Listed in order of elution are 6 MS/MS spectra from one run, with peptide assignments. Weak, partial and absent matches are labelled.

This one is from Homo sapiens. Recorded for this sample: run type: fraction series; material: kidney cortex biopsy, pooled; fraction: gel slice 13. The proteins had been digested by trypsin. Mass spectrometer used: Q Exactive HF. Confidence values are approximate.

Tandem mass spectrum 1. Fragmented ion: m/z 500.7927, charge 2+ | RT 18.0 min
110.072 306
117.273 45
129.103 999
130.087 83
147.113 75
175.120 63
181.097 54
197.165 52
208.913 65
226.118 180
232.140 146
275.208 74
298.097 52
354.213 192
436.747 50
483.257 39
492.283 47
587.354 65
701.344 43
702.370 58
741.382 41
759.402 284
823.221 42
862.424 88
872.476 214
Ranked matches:
  KLDLEGIGR (prob. 0.55)
  KLVEDALGR (prob. 0.35)
  KLQQENLK (prob. 0.05)
Another sequence also explains some of the peaks.
Fragment matches, assuming the first: 175.12 is y1, 232.14 is y2, 759.40 is y7, 436.75 is y8^2+, 492.28 is parent-NH3^2+

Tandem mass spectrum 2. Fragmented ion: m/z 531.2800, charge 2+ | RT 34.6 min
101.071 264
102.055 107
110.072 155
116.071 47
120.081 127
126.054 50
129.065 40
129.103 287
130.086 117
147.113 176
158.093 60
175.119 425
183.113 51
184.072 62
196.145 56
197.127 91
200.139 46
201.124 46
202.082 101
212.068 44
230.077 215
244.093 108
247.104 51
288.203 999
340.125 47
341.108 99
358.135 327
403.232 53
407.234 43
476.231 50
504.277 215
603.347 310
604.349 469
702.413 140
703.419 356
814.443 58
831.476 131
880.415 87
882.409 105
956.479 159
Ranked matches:
  TVEEVTVER (prob. 0.85)
  something unlisted (prob. 0.15)
Precursor error: +5.1 ppm
Stretches of unproven order: T1-V2, V7-E8
Fragment matches: 175.12 is y1, 403.23 is y3, 504.28 is y4, 603.35 is y5, 201.12 is b2, 158.09 is y1-NH3, 183.11 is b2-H2O, 102.06 is imm E

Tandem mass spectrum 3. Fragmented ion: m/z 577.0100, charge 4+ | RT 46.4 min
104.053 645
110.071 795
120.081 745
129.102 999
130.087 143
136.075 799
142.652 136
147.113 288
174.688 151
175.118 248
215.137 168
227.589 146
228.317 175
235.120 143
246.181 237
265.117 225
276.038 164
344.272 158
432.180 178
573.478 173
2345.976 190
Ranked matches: unassigned

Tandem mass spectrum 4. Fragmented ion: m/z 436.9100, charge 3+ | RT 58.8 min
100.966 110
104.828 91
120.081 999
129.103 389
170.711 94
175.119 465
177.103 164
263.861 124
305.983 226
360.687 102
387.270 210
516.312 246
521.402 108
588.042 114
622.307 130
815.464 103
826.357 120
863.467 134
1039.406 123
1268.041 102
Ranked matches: no peptide assigned

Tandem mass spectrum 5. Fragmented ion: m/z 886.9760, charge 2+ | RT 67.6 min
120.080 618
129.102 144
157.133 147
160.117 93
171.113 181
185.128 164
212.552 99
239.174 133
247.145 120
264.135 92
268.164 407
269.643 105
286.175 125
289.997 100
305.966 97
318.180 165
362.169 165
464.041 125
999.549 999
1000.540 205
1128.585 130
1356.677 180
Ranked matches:
  FRLAGDNPKEEEVLR (prob. 0.45)
  something unlisted (prob. 0.55)
Fragment matches: 1356.68 is y12, 999.55 is b9, 1128.59 is b10, 157.13 is internal LA-CO, 185.13 is internal LA, 120.08 is imm F

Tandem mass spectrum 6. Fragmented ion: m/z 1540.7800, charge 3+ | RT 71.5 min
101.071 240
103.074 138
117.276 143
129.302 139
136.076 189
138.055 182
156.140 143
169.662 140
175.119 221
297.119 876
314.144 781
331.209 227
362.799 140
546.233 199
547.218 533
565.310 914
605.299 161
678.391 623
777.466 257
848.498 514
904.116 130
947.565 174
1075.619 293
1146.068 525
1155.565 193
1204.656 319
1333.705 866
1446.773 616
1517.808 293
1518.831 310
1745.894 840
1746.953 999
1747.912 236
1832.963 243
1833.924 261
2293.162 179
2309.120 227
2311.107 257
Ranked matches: no reliable match